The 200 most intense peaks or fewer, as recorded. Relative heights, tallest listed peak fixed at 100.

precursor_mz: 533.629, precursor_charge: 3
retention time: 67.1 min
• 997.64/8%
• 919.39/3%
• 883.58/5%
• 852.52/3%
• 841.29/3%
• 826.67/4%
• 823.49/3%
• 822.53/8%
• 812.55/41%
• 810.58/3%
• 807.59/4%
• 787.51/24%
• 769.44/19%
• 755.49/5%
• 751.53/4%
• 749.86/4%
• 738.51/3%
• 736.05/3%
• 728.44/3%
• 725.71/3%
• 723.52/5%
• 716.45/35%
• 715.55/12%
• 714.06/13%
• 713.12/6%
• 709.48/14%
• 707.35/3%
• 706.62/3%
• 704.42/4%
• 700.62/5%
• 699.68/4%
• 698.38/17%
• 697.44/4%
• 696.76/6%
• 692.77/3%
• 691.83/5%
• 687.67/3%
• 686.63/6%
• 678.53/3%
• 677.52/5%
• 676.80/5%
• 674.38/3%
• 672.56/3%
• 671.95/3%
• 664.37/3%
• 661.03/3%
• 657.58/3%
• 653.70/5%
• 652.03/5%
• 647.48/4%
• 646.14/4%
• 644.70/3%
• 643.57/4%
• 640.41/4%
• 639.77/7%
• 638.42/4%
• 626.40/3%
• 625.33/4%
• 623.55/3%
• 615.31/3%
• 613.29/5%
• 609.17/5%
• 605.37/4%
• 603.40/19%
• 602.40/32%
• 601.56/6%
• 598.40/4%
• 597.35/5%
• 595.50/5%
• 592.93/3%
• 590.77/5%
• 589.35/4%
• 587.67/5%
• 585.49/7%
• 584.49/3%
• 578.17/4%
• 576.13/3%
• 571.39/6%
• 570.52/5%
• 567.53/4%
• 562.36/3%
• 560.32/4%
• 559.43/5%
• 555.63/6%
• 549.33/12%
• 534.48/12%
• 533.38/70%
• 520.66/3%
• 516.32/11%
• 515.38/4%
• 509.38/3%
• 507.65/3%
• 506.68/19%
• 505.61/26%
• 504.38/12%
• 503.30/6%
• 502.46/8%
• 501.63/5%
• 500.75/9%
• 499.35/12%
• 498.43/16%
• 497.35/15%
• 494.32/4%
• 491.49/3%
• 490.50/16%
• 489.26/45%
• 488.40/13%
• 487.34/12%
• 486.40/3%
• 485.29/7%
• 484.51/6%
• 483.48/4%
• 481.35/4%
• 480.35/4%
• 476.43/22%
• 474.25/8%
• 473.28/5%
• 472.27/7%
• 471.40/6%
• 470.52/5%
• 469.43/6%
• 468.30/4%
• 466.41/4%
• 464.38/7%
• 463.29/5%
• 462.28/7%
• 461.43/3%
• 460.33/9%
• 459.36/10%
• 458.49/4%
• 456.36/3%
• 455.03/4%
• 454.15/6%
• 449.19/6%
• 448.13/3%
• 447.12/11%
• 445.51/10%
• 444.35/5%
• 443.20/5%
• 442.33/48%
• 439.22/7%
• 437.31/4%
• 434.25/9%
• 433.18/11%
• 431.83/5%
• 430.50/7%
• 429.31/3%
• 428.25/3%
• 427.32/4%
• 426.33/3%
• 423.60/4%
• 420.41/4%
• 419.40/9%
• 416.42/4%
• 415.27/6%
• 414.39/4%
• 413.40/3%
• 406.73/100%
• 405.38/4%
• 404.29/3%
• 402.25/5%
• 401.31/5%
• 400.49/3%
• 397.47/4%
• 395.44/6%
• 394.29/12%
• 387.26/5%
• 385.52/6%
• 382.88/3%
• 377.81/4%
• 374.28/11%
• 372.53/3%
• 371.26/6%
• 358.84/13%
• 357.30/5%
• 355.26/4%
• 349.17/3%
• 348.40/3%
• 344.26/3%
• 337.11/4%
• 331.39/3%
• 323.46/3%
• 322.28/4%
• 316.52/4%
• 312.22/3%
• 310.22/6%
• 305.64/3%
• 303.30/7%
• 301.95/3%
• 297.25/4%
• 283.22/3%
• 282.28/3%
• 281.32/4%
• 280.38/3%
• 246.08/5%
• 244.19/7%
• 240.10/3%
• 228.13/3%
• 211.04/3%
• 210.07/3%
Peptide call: TATDTLIAPLLDAGAR
Estimated probability: 99%
Other possibilities: none
PTMs: none
Molecular formula: C69H119N19O24
Theoretical neutral mass: 1597.8675 Da
Intensity explained: 29%
Cleavages seen: 8 of 15
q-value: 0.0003
Residues the ladder does not order: T1-A2, T3-I7, G14-R16
Peak annotations:
y8 2+ 406.73
y9 2+ 442.33
y5 489.26
y8 812.55
b7 716.45
y6 602.40
b8 787.51
b8-H2O 769.44
b7-H2O or y7-NH3 698.38
y14 2+ 714.06
y7 715.55
b8 2+ 394.29
y4 374.28
b10 997.64
y3 303.30
y9 883.58

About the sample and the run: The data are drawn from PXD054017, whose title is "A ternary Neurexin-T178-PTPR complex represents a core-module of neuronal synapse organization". Species listed for the study: Mus musculus and Rattus norvegicus. Sample details: material: brain membrane fraction; treatment: affinity purification with anti-CAC1A; method: Orbitrap Elite, CID top10. The digestion used trypsin. The peptide ions were fragmented by CID. Fragments were measured at unit resolution, so match them within 0.5 m/z.